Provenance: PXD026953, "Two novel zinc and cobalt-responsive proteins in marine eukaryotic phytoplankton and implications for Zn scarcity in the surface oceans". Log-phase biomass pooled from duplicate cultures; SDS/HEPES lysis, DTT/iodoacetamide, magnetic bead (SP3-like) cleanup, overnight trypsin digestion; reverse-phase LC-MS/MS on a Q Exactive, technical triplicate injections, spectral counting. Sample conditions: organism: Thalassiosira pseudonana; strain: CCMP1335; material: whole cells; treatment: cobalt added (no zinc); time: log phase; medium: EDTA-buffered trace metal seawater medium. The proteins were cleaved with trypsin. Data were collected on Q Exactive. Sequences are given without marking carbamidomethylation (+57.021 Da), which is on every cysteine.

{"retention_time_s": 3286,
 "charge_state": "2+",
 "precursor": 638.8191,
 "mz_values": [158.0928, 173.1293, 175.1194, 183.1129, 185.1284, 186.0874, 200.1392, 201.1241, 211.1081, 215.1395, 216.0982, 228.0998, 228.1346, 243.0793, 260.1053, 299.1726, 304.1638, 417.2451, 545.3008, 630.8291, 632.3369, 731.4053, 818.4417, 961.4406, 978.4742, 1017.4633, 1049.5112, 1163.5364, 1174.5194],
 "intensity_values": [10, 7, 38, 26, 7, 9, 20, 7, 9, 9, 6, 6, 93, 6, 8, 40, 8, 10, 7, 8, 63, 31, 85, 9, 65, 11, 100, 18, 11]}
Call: INACSVSQLER (98%)
Modified residues: only the fixed ones
Calculated mass: 1275.6241 Da
Share of listed intensity explained: 85%
Residues whose order the peaks leave open: none
Assignments: 158.0928 y1-NH3, 175.1194 y1, 186.0874 NA internal, 200.1392 a2, 211.1081 b2-NH3, 216.0982 SQ internal, 228.1346 b2, 299.1726 b3, 304.1638 y2, 417.2451 y3, 545.3008 y4, 632.3369 y5, 731.4053 y6, 818.4417 y7, 961.4406 y8-NH3, 978.4742 y8, 1049.5112 y9, 1163.5364 y10